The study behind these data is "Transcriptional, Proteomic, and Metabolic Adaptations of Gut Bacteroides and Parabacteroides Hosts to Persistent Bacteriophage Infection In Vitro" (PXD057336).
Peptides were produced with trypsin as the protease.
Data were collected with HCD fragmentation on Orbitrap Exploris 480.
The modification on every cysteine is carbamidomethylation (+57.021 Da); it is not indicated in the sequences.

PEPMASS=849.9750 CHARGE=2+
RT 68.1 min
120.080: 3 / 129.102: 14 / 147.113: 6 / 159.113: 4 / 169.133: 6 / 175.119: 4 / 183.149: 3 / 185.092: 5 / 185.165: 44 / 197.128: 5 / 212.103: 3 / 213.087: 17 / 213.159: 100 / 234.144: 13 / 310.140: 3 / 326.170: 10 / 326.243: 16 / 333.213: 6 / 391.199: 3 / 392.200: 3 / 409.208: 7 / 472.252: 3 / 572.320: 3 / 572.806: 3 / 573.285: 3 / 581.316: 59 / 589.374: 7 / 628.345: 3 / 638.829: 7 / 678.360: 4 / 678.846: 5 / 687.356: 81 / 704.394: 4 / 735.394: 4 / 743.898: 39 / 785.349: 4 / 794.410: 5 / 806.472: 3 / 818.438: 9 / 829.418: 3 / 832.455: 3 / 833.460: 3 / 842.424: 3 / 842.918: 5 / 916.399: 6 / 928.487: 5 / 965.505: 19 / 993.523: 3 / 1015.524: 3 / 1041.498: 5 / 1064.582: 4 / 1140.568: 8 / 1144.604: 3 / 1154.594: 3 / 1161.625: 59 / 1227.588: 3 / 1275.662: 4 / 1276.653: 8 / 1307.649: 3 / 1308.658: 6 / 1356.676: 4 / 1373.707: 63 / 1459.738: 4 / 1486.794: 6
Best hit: VILPDPVFNDQKVSK - 99%
Formula: C78H127N19O23; Theoretical neutral mass: 1697.9352 Da; Error: +0.1 ppm; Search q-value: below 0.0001; Measured neutral mass: 1697.935 Da
Peak identities: 147.113 y1; 234.144 y2; 333.213 y3; 704.394 y6; 818.438 y7; 965.505 y8; 1064.582 y9; 1161.625 y10; 581.316 y10++; 1276.653 y11; 638.829 y11++; 1373.707 y12; 687.356 y12++; 1486.794 y13; 743.898 y13++; 213.159 b2; 326.243 b3; 129.102 y1-H2O; 1144.604 y10-NH3; 572.806 y10-NH3++; 1356.676 y12-NH3; 678.846 y12-NH3++; 185.165 a2; 169.133 internal PV-CO; 185.092 internal PD-CO; 197.128 internal PV; 213.087 internal PD; 310.140 internal PDP; 326.170 internal LPD; 409.208 internal PDPV; 120.080 imm. F